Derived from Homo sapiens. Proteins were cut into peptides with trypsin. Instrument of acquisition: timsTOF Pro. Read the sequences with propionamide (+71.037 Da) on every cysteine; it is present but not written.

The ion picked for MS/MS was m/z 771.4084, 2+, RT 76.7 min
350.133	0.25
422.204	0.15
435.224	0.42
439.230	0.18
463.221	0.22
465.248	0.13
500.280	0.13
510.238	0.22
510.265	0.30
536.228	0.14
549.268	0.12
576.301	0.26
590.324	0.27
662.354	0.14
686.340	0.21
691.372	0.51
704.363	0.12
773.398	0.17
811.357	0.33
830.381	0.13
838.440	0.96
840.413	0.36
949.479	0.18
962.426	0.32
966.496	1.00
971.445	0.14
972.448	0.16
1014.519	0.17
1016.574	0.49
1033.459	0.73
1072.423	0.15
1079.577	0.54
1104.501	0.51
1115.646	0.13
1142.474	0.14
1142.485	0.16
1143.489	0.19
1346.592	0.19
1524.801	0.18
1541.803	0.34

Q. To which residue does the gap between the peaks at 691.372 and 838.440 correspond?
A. That is a gap of 147.068, so it matches phenylalanine (F) (residue mass 147.068).

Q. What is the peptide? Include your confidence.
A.
1) FSDLLQFTTQVSR | 0.99

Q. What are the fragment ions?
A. y8 at 966.496; y7 at 838.440; y9 at 1079.577; y6 at 691.372; a4 at 435.224; y5 at 590.324; b5 at 576.301; b3 at 350.133; b4 at 463.221; y8-NH3 at 949.479; b6 at 704.363